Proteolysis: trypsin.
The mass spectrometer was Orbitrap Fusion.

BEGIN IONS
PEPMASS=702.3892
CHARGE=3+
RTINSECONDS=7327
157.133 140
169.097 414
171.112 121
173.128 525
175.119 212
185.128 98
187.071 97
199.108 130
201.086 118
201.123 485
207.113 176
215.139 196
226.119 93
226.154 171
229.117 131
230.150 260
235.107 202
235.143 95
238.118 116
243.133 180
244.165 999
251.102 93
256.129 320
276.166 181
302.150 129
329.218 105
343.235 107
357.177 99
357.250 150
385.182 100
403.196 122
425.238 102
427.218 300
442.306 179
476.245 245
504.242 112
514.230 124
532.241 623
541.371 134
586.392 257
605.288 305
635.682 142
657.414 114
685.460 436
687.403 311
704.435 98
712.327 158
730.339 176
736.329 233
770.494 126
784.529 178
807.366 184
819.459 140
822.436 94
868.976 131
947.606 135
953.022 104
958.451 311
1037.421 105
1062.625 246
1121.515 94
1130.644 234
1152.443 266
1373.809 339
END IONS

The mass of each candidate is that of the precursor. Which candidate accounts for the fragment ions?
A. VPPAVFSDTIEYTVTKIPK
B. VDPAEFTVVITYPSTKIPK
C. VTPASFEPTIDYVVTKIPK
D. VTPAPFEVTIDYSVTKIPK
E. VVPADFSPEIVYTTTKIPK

Select C (VTPASFEPTIDYVVTKIPK).

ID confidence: 99%
Peak annotations:
* 244.17 = y2
* 532.24 = internal PASFE
* 173.13 = a2
* 201.12 = b2
* 685.46 = y6
* 1373.81 = y12
* 256.13 = internal PAS
* 687.40 = y12²⁺
* 427.22 = internal PTID
* 586.39 = y5
* 1062.63 = y9
* 442.31 = internal VTKI
* 784.53 = y7
* 226.15 = y2-H2O
* 357.25 = y3
* 635.68 = y17³⁺
* 868.98 = y15²⁺
* 403.20 = internal PASF
* 238.12 = internal PAS-H2O
* 343.24 = y6²⁺
* 329.22 = internal VTK
* 953.02 = y17²⁺
* 357.18 = internal TPAS
Apparently also in the isolation window: ELVTPFGLVDDDAMEAETR (3+), giving y1 175.12, b2 243.13, y2 276.17, y4 476.25, y5 605.29, y6 736.33, y7 807.37, y9 1037.42, y10 1152.44